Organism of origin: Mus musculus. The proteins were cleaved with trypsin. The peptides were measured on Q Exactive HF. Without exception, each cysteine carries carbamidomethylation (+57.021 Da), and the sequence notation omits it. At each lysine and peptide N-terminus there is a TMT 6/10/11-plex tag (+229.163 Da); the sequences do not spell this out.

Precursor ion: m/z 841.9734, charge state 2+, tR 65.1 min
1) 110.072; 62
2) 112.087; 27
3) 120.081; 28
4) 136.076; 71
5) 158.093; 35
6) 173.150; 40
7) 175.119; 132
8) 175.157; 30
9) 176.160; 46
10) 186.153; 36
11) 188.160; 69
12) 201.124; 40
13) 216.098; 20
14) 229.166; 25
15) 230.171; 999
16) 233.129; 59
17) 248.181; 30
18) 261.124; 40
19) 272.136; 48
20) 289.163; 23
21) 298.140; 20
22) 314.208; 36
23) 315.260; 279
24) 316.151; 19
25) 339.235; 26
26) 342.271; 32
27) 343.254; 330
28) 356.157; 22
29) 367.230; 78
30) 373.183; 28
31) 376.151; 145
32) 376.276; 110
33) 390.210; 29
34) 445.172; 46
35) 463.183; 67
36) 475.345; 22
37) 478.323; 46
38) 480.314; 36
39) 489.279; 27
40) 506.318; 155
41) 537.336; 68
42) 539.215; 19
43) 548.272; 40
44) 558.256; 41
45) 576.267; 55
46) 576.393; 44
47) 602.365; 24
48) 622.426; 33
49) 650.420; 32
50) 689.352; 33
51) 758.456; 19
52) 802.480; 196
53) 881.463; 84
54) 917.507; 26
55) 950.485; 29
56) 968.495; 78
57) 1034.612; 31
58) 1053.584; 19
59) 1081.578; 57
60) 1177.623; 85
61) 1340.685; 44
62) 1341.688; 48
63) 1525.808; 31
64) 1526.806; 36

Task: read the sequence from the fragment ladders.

At charge 2+, a precursor m/z of 841.9734 gives a neutral mass of 1681.932 Da.

y series, read from the C-terminus, beginning at water plus a proton (19.018):
y1 175.119: +156.101 = R
y2 289.163: +114.044 = N
y3 390.210: +101.047 = T
y4 489.279: +99.069 = V
y5 602.365: +113.086 = L/I
y7 802.480: +200.115 = a gap that fits L/I + S, or T + V (order open)
y8 917.507: +115.027 = D
y10 1177.623: +260.116 = a gap that fits L/I + M(+15.99), or P + Y (order open)
y11 1340.685: +163.062 = Y
MH+ minus the last y ion: 342.25 = L/I with the terminal +229.16

From a start of one proton (1.007), the b ions read from the N-terminal end:
b1 343.254: +342.247 = L/I with the terminal +229.16
b2 506.318: +163.064 = Y
b? 881.463: +375.145 = a gap, not read here
b? 968.495: +87.032 = S
b? 1081.578: +113.083 = L/I

What the steps support is LY<gap 260.116>DSLLVTNR; they leave the rest open. Any L could be I.

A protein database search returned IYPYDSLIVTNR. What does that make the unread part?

260.116: PY, 260.116 by calculation
Its calculated mass is 1681.924 Da, and the precursor gives 1681.932.

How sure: high
Explained peaks:
175.119: y1
289.163: y2
390.210: y3
489.279: y4
602.365: y5
802.480: y7
917.507: y8
1177.623: y10
1340.685: y11
343.254: b1
506.318: b2
881.463: b5
968.495: b6
1081.578: b7
158.093: y1-NH3
272.136: y2-NH3
373.183: y3-NH3
950.485: b6-H2O
315.260: a1
478.323: a2
1053.584: a7
298.140: int(DSL-H2O)
314.208: int(SLI)
316.151: int(DSL)
376.151: int(PYD)
463.183: int(PYDS)
539.215: int(YPYD)
576.267: int(PYDSL)
689.352: int(PYDSLI)
112.087: immonium R-NH3
136.076: immonium Y
230.171: cleaved tag
1341.688: y11 13C